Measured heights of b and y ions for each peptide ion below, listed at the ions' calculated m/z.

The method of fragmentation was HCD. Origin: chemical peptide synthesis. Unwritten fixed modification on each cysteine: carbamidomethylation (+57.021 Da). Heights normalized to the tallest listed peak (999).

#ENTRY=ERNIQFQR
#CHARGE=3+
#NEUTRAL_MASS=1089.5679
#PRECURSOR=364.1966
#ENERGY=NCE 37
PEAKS
175.119; 658 = y1
200.601; 9 = b3 2+
225.627; 119 = y3 2+
286.151; 932 = b2
303.178; 333 = y2
400.194; 999 = b3
450.246; 780 = y3
513.278; 170 = b4
578.305; 141 = y4
641.337; 43 = b5
//

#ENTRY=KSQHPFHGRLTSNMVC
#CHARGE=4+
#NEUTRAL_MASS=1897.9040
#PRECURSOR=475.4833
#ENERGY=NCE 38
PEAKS
179.048; 999 = y1
216.134; 18 = b2
278.117; 42 = y2
344.193; 29 = b3
359.190; 13 = b9 3+
481.252; 246 = b4
497.592; 23 = b13 3+
538.281; 25 = b9 2+
574.295; 39 = b15 3+
594.823; 12 = b10 2+
645.347; 17 = b11 2+
688.863; 57 = b12 2+
725.373; 23 = b6
745.884; 322 = b13 2+
811.404; 12 = b14 2+
862.432; 16 = b7
1490.761; 10 = b13
//

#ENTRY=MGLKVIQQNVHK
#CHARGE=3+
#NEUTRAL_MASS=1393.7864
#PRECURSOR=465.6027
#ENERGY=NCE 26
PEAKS
147.113; 58 = y1
189.069; 59 = b2
249.145; 3 = y4 2+
284.172; 61 = y2
302.153; 15 = b3
313.174; 8 = y5 2+
321.704; 10 = b6 2+
377.204; 16 = y6 2+
383.240; 28 = y3
385.733; 34 = b7 2+
430.248; 18 = b4
433.746; 17 = y7 2+
449.763; 10 = b8 2+
483.280; 31 = y8 2+
497.283; 83 = y4
506.784; 14 = b9 2+
529.317; 42 = b5
547.327; 121 = y9 2+
556.318; 8 = b10 2+
603.870; 135 = y10 2+
624.848; 37 = b11 2+
625.342; 156 = y5
632.380; 999 = y11 2+
642.401; 60 = b6
753.400; 62 = y6
770.459; 29 = b7
866.484; 64 = y7
898.518; 4 = b8
965.553; 50 = y8
1012.561; 6 = b9
1093.648; 4 = y9
1111.629; 12 = b10
//

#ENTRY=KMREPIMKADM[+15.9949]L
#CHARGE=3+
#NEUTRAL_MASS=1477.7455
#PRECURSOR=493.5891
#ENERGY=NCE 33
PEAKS
132.102; 826 = y1
260.143; 155 = b2
273.147; 320 = b4 2+
279.137; 275 = y2
297.152; 41 = y5 2+
321.673; 292 = b5 2+
378.215; 549 = b6 2+
394.164; 80 = y3
416.244; 61 = b3
443.736; 172 = b7 2+
465.201; 69 = y4
467.740; 37 = y8 2+
507.783; 156 = b8 2+
543.302; 348 = b9 2+
545.286; 266 = b4
600.815; 549 = b10 2+
610.312; 170 = y10 2+
642.339; 999 = b5
674.333; 274 = b11 2+
675.833; 573 = y11 2+
724.337; 469 = y6
755.423; 187 = b6
837.421; 51 = y7
886.464; 265 = b7
934.474; 55 = y8
1014.559; 33 = b8
//

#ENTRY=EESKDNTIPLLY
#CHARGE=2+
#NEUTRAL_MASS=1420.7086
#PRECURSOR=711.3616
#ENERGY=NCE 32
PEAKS
182.081; 376 = y1
259.092; 75 = b2
295.165; 999 = y2
346.124; 17 = b3
402.672; 40 = b7 2+
408.249; 55 = y3
459.214; 81 = b8 2+
474.219; 35 = b4
505.302; 902 = y4
507.741; 125 = b9 2+
564.283; 23 = b10 2+
589.246; 99 = b5
618.386; 20 = y5
620.825; 4 = b11 2+
703.289; 80 = b6
804.337; 204 = b7
917.421; 410 = b8
1014.474; 60 = b9
1127.558; 233 = b10
1163.631; 13 = y10
1240.642; 14 = b11
//

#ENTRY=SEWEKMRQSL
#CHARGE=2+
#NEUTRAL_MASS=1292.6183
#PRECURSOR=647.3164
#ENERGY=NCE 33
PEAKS
132.102; 46 = y1
217.082; 321 = b2
219.134; 70 = y2
347.193; 22 = y3
381.718; 107 = y6 2+
403.161; 184 = b3
446.239; 36 = y7 2+
474.224; 79 = b7 2+
503.294; 279 = y4
532.204; 89 = b4
538.253; 85 = b8 2+
539.279; 584 = y8 2+
581.769; 102 = b9 2+
603.800; 106 = y9 2+
634.334; 675 = y5
762.429; 999 = y6
791.339; 52 = b6
891.472; 972 = y7
947.440; 95 = b7
1075.499; 21 = b8
1077.551; 677 = y8
//

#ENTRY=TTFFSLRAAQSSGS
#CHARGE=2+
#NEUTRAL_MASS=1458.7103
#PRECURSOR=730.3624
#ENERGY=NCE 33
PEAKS
106.050; 199 = y1
163.071; 306 = y2
203.103; 953 = b2
250.103; 96 = y3
337.135; 165 = y4
350.171; 170 = b3
763.369; 324 = y8
853.457; 246 = b7
876.453; 284 = y9
924.494; 142 = b8
963.485; 999 = y10
995.531; 356 = b9
1110.554; 820 = y11
1123.589; 483 = b10
1210.621; 160 = b11
1257.622; 760 = y12
//

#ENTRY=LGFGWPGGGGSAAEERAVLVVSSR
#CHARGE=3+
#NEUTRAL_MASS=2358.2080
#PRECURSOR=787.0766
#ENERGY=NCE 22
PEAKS
171.113; 4 = b2
175.119; 2 = y1
318.181; 11 = b3
375.203; 23 = b4
493.809; 2 = y9 2+
558.330; 10 = y10 2+
561.282; 284 = b5
622.852; 3 = y11 2+
658.335; 13 = b6
660.404; 2 = y6
693.889; 2 = y13 2+
715.356; 4 = b7
737.405; 4 = y14 2+
765.915; 5 = y15 2+
772.378; 8 = b8
794.426; 12 = y16 2+
822.937; 17 = y17 2+
829.399; 2 = b9
850.413; 3 = b18 2+
851.448; 45 = y18 2+
899.974; 999 = y19 2+
993.014; 21 = y20 2+
1021.524; 27 = y21 2+
1095.059; 5 = y22 2+
//

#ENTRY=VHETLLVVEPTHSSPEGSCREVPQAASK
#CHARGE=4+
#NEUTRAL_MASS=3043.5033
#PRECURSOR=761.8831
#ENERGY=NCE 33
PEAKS
147.113; 468 = y1
234.145; 613 = y2
237.135; 999 = b2
305.182; 279 = y3
347.200; 72 = b6 2+
366.177; 167 = b3
376.219; 139 = y4
396.734; 65 = b7 2+
467.225; 222 = b4
580.309; 418 = b5
601.330; 522 = y6
609.620; 91 = y17 3+
645.317; 83 = y12 2+
675.653; 67 = y19 3+
693.393; 685 = b6
758.365; 131 = y14 2+
792.461; 410 = b7
845.397; 192 = y16 2+
890.438; 82 = b24 3+
891.530; 115 = b8
913.926; 77 = y17 2+
964.450; 81 = y18 2+
1012.976; 112 = y19 2+
1020.572; 97 = b9
1289.627; 67 = y12
1289.650; 67 = y24 2+
1515.722; 97 = y14
//

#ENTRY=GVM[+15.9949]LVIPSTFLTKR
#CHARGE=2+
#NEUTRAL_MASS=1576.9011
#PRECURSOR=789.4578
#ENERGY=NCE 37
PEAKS
157.097; 105 = b2
175.119; 126 = y1
303.214; 22 = y2
304.133; 645 = b3
404.262; 23 = y3
417.217; 263 = b4
475.277; 22 = y8 2+
516.285; 115 = b5
664.414; 23 = y5
765.462; 21 = y6
852.494; 31 = y7
914.502; 10 = b9
949.547; 999 = y8
1062.631; 491 = y9
1161.699; 212 = y10
1274.783; 112 = y11
//

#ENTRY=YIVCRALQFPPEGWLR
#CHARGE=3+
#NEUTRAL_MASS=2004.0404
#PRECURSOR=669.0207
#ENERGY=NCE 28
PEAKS
175.119; 35 = y1
277.155; 193 = b2
376.223; 7 = b3
379.203; 80 = y6 2+
382.200; 19 = b6 2+
427.730; 987 = y7 2+
438.742; 26 = b7 2+
501.264; 58 = y8 2+
502.771; 132 = b8 2+
531.304; 72 = y4
576.305; 65 = b9 2+
624.832; 24 = b10 2+
660.346; 71 = y5
692.355; 7 = b5
735.404; 36 = y12 2+
757.399; 584 = y6
763.392; 51 = b6
815.420; 153 = y13 2+
854.452; 776 = y7
864.954; 999 = y14 2+
876.476; 146 = b7
921.496; 91 = y15 2+
1001.520; 157 = y8
1004.535; 265 = b8
1129.579; 30 = y9
1151.603; 376 = b9
//

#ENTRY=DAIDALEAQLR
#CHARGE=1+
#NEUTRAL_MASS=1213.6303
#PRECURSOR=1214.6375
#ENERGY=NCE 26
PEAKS
175.119; 119 = y1
288.203; 18 = y2
416.262; 34 = y3
486.219; 40 = b5
487.299; 253 = y4
599.304; 85 = b6
728.346; 56 = b7
799.383; 61 = b8
800.462; 999 = y7
915.489; 26 = y8
927.442; 76 = b9
1040.526; 59 = b10
1099.611; 687 = y10
//